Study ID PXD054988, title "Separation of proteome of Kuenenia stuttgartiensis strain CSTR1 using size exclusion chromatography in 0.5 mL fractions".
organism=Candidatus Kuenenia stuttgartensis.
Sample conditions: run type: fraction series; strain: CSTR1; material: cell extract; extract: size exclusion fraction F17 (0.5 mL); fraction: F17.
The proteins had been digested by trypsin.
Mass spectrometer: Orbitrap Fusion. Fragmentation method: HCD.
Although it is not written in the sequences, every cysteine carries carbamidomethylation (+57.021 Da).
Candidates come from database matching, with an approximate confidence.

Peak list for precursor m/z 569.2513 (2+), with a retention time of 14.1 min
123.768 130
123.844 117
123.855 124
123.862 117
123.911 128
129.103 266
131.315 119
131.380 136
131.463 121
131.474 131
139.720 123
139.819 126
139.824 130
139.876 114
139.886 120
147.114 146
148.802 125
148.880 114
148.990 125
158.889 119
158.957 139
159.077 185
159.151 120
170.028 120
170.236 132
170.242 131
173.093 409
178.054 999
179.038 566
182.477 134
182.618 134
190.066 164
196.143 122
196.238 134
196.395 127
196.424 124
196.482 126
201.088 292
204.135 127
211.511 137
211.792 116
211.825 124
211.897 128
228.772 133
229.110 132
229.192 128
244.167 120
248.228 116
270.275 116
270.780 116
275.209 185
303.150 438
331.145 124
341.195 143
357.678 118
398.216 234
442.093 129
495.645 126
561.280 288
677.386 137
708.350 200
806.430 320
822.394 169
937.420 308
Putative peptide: AEDNFYGHGK, 0.99
Theoretical neutral mass: 1136.4887 Da | Precursor error: -0.6 ppm | Intensity explained: 23% | Bonds covered: 8 of 9 | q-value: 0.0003 | Protein: Putative bacteriochlorophyllide d C-12(1)-methyltransferase (KsCSTR_20980, Q1Q2X1) | Protein positions: 217-226
Ions assigned: 147.11 = y1 | 204.14 = y2 | 341.20 = y3 | 398.22 = y4 | 561.28 = y5 | 708.35 = y6 | 822.39 = y7 | 937.42 = y8 | 201.09 = b2 | 129.10 = y1-H2O | 173.09 = a2